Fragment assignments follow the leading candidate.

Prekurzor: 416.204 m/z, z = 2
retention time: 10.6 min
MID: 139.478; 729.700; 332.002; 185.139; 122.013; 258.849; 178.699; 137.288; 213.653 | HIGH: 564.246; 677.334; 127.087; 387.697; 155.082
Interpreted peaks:
| m/z | ion |
|---|---|
| 564.246 | y4 |
| 677.334 | y5 |
| 127.087 | a2 |
| 387.697 | y6^2+ |
| 155.082 | b2 |
What it could be:
1. GPIEEMR [fairly confident, 95%]
Bonds covered: 3 of 6
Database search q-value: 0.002
Stretches of unproven order: E4-R7

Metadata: Species sampled: Eubacterium maltosivorans. Conditions of this sample: material: cells; medium: basal medium with 2.5 g/L peptone and 2.5 g/L yeast extract; treatment: betaine; dose: 20 mM; time: late exponential phase. Proteolysis: trypsin. Which instrument and fragmentation? Orbitrap Exploris 480 and HCD.